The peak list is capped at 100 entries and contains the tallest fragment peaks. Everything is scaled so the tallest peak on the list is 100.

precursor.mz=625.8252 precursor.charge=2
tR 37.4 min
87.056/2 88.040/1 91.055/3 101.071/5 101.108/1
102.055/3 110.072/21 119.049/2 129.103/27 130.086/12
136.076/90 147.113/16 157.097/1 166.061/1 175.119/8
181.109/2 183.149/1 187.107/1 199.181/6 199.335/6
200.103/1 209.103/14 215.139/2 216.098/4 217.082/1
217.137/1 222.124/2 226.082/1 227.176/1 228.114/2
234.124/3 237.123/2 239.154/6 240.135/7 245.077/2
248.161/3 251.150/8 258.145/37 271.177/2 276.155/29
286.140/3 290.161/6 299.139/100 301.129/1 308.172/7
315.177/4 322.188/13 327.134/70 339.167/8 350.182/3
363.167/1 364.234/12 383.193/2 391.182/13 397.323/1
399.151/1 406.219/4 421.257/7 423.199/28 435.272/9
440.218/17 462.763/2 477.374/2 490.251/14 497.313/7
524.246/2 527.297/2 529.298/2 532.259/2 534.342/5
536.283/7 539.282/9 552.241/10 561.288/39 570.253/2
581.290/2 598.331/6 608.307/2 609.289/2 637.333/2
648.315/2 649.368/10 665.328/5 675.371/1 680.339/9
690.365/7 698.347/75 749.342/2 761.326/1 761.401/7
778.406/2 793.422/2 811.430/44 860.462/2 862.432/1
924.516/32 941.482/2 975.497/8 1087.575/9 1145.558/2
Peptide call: YYIIHAVDEK
Probability: 99%
Calculated monoisotopic mass: 1249.6343 Da
Share of listed intensity explained: 81%
Assigned peaks: 299.139 is a(2)+; 136.076 is imm. Y; 698.347 is y(6)+; 327.134 is b(2)+; 811.430 is y(7)+; 561.288 is y(5)+; 258.145 is y(2)-H2O+; 924.516 is y(8)+; 276.155 is y(2)+; 423.199 is int. HAVD; 129.103 is y(1)-H2O+; 110.072 is imm. H; 440.218 is b(3)+; 147.113 is y(1)+; 209.103 is int. HA; 490.251 is y(4)+; 391.182 is y(3)+; 322.188 is int. IHA; 364.234 is int. IIH; 130.086 is y(1)-NH3+; 435.272 is int. IIHA; 1087.575 is y(9)+; 680.339 is y(6)-H2O+; 251.150 is int. IH; 975.497 is b(8)+; 690.365 is b(5)+; 761.401 is b(6)+; 308.172 is int. HAV; 421.257 is int. IHAV; 199.181 is int. II-CO; 406.219 is y(7)++; 286.140 is int. AVD; 102.055 is imm. E; 245.077 is int. DE; 462.763 is y(8)++; 181.109 is int. HA-CO; 793.422 is y(7)-H2O+; 860.462 is b(7)+; 527.297 is int. YIIH; 217.082 is int. DE-CO; 227.176 is int. II; 101.108 is imm. K; 88.040 is imm. D

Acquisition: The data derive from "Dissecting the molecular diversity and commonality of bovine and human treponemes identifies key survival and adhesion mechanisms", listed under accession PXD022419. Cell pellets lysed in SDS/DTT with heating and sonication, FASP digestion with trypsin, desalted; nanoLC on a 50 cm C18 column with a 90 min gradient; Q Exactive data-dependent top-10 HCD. Sample conditions: organism: Treponema phagedenis; material: cell pellet. Peptides were generated by digestion with trypsin. Mass spectrometer: Q Exactive.